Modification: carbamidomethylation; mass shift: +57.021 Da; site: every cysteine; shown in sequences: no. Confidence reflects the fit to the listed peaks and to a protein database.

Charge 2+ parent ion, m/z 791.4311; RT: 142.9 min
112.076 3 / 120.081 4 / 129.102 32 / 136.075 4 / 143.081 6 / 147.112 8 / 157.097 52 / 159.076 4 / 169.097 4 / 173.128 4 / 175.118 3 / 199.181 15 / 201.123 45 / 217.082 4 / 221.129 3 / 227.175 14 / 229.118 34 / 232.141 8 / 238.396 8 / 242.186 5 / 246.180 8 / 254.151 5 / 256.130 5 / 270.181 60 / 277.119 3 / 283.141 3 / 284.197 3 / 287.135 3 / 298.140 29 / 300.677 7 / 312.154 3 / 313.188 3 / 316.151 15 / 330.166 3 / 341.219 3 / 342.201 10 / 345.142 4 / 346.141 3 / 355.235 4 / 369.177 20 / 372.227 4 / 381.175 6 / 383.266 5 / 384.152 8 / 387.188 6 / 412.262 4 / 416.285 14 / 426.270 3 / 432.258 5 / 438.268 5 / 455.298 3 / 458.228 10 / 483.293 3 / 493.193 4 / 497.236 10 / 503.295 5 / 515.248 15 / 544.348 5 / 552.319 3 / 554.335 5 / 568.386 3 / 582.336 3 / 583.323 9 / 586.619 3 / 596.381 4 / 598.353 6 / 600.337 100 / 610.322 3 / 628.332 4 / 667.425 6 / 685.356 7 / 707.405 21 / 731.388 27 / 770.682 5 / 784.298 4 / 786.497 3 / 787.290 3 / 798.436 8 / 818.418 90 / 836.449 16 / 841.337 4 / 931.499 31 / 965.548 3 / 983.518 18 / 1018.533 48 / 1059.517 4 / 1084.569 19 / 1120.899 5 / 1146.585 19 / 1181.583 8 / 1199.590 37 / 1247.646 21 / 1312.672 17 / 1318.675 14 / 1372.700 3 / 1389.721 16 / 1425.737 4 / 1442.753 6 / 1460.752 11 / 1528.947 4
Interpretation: [Carbamyl]-LLLDTFEYQGLVK (85%)
Molecular formula: C74H116N16O22; Mass error: +1.7 ppm; Bond coverage: 11 of 12; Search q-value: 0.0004; Protein match: Centromere protein V (Cenpv, D4A9A3); Organism: Rattus norvegicus; Order not fixed by the main ion series: G10-L11
Ion assignments:
imm F 120.08
a1+ 129.10
imm Y 136.08
y1+ 147.11
b1+ 157.10
a2+ 242.19
y2+ 246.18
b2+ 270.18
internal-LDT-H2O 312.15
internal-LDT 330.17
internal-LLD 342.20
b3+ 383.27
y4+ 416.29
internal-DTFE 493.19
y5+ 544.35
y6+ 707.41
y7+ 836.45
y8+ 983.52
y9+ 1084.57
y10-H2O+ 1181.58
y10+ 1199.59
y11+ 1312.67
b11-H2O+ 1318.68

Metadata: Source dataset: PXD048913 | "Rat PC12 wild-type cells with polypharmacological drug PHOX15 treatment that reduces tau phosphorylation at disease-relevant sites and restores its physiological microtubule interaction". The sample was taken from Rattus norvegicus. Digestion enzyme: trypsin. What were the spectra measured on? Q Exactive.